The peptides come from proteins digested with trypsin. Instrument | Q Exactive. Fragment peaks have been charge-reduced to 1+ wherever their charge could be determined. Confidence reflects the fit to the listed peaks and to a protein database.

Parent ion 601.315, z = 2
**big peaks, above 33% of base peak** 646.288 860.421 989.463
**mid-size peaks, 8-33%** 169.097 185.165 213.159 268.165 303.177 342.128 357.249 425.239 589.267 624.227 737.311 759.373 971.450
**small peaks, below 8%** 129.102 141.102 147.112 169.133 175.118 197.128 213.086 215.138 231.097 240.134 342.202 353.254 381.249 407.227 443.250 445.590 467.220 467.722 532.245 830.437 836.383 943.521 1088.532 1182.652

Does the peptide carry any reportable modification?
None.

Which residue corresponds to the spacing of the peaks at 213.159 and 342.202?
That is a gap of 129.043, so it matches glutamate (E) (residue mass 129.043).

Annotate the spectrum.
175.118,y1
303.177,y2
532.245,y5
589.267,y6
646.288,y7
759.373,y8
860.421,y9
989.463,y10
1088.532,y11
213.159,b2
342.202,b3
443.250,b4
971.450,y10-H2O
425.239,b4-H2O
185.165,a2
197.128,int(TL-H2O)
213.086,int(ET-H2O)
215.138,int(TL)
231.097,int(ET)

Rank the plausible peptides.
1. IVETLGGGGDQR	0.99

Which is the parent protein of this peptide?
Probable disease resistance protein At5g45510 (At5g45510, Q8VZC7), residues 33 to 44.

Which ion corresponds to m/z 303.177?
The peak at m/z 303.177 comes from y2, that is, the last 2 residues (QR), charge 1+.